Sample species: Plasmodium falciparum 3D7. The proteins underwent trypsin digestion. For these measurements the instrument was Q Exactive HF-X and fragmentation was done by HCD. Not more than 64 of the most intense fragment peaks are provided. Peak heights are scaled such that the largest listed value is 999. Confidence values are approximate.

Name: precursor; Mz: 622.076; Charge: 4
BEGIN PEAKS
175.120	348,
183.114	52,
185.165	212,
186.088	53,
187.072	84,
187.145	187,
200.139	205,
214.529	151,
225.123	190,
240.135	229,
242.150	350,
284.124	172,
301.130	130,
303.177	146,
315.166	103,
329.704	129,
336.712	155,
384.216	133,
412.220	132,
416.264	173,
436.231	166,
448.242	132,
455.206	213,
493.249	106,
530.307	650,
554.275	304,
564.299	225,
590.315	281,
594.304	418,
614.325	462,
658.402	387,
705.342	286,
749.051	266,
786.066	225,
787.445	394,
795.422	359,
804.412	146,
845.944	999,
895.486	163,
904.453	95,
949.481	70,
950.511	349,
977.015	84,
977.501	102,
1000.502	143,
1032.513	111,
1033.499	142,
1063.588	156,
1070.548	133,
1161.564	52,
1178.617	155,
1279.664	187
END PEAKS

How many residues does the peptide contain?
Residues: 21.

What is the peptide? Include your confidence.
IQGPHYVPGEKTDLYEKNIQR, probability 99%

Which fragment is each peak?
175.120	y1
186.088	internal QG
187.072	internal GE
225.123	b2-NH3
242.150	b2
284.124	internal PGE
301.130	internal HY
303.177	y2
315.166	internal GEK
329.704	y5²⁺
412.220	internal PGEK
416.264	y3
455.206	internal GPHY
530.307	y4
564.299	y14³⁺
594.304	internal PHYVP
658.402	y5
787.445	y6
795.422	b7
845.944	y14²⁺
895.486	y15²⁺
949.481	b9
950.511	y7
977.015	y16²⁺
1063.588	y8
1178.617	y9
1279.664	y10

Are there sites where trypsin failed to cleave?
2, on the C-terminal side of K11 and K17.

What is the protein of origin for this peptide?
Elongation factor 2 (PF3D7_1451100, Q8IKW5), residues 403 to 423.

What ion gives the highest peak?
What appears at m/z 845.944 is y14²⁺, namely the last 14 residues (PGEKTDLYEKNIQR), charge 2+.